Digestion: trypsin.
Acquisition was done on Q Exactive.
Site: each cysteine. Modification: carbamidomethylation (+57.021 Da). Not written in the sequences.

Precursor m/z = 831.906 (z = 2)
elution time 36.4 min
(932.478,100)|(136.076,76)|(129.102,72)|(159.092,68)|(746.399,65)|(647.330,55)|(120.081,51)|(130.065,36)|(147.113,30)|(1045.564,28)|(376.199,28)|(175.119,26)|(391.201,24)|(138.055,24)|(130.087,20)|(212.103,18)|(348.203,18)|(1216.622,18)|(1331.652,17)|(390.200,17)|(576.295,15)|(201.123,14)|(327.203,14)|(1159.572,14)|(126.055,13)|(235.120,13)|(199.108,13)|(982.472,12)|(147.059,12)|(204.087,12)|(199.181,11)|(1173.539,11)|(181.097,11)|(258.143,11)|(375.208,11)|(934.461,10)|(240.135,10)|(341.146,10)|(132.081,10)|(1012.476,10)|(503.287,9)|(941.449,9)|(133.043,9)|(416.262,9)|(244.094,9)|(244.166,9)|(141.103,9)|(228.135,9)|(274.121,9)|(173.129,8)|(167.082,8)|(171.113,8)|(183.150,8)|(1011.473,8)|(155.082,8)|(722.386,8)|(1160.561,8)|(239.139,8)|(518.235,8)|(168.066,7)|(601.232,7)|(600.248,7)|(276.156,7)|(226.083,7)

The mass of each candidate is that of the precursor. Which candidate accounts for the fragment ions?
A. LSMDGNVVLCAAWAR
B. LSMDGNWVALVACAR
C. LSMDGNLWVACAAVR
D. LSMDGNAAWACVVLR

C

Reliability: almost certain
Ion assignments: 175.119: y1; 416.262: y4; 576.295: y5; 647.330: y6; 746.399: y7; 932.478: y8; 1045.564: y9; 1216.622: y11; 1331.652: y12; 201.123: b2; 600.248: b6-H2O; 601.232: b6-NH3; 173.129: a2; 133.043: imm(C(cam)); 159.092: imm(W)